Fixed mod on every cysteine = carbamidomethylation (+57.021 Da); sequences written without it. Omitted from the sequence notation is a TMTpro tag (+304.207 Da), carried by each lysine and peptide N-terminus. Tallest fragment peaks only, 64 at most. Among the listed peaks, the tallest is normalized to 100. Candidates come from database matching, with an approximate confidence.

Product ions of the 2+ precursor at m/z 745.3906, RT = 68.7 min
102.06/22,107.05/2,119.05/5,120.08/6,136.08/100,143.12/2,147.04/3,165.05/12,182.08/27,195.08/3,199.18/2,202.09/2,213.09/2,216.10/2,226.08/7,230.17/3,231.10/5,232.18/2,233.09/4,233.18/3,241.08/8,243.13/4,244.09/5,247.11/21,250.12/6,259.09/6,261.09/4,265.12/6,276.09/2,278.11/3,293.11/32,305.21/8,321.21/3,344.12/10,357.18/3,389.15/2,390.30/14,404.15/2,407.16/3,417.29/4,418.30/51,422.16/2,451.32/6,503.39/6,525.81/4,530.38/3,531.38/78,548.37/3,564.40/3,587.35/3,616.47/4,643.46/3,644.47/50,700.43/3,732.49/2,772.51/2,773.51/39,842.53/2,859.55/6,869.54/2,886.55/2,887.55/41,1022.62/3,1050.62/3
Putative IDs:
1. LLLENYEEY: 0.99
PTMs: only the fixed ones
Theoretical neutral mass: 1488.7673 Da
Bond coverage: 7 of 8
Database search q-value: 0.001
Protein: Ubiquitin-conjugating enzyme E2 S (UBE2S, Q16763)
Location: 136-144
Taxon: Homo sapiens
Annotated peaks: 136.08 -> imm(Y), 531.38 -> b2, 418.30 -> b1, 644.47 -> b3, 887.55 -> b5, 773.51 -> b4, 293.11 -> y2-H2O, 182.08 -> y1, 102.06 -> imm(E), 390.30 -> a1, 241.08 -> int. EE-H2O, 305.21 -> intact tag, 226.08 -> int. EN-H2O, 259.09 -> int. EE, 250.12 -> int. NY-CO, 859.55 -> a5, 503.39 -> a2, 244.09 -> int. EN, 231.10 -> int. EE-CO, 243.13 -> int. LE, 616.47 -> a3, 278.11 -> int. NY, 1050.62 -> b6, 1022.62 -> a6, 407.16 -> int. ENY, 357.18 -> int. LEN, 216.10 -> int. EN-CO, 422.16 -> y3-H2O, 389.15 -> int. ENY-H2O, 869.54 -> b5-H2O

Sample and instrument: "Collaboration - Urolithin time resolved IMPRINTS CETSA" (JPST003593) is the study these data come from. The sample originates from Homo sapiens. Conditions of this sample: strain: HEK293; material: cells; fraction: 8. Proteins were proteolysed with trypsin. The mass spectrometer used was Q Exactive, with HCD as the fragmentation method.